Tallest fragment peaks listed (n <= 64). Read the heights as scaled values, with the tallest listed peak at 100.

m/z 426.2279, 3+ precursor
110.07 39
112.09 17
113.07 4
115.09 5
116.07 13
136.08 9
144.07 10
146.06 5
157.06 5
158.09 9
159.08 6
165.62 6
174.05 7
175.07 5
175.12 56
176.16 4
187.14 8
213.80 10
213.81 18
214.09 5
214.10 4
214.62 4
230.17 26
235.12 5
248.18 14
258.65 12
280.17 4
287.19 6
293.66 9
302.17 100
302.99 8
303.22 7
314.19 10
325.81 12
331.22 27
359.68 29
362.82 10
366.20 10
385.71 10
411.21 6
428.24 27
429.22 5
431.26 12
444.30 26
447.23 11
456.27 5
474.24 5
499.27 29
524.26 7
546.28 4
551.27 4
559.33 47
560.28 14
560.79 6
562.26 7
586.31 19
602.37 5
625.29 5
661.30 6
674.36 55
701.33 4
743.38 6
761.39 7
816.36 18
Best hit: (tmt)-TLDDSANRR
Confidence: almost certain, 99%
Formula: C48[13C]4H90N17[15N]O19
Calculated mass: 1275.6734 Da
Precursor mass error: -9.0 ppm
Cleavages seen: 6 of 8
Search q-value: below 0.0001
Peak annotations: 175.12 [y1], 258.65 [y4++], 302.17 [y5++], 359.68 [y6++], 331.22 [b1], 444.30 [b2], 559.33 [b3], 674.36 [b4], 761.39 [b5], 158.09 [y1-NH3], 314.19 [y2-NH3], 428.24 [y3-NH3], 214.62 [y3-NH3++], 499.27 [y4-NH3], 586.31 [y5-NH3], 293.66 [y5-NH3++], 701.33 [y6-NH3], 816.36 [y7-NH3], 743.38 [b5-H2O], 303.22 [a1], 159.08 [int SA], 429.22 [int SANR], 112.09 [immonium R-NH3], 230.17 [whole tag]

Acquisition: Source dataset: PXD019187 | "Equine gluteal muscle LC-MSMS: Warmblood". The sample was sourced from Equus caballus. The sample: strain: Warmblood; material: gluteus medius muscle; mixed groups: myofibrillar myopathy and control horses in one TMT10 set; extract: RIPA buffer protein extract, tryptic peptides. Enzymatic digestion was performed using trypsin. MS/MS acquired on Q Exactive HF.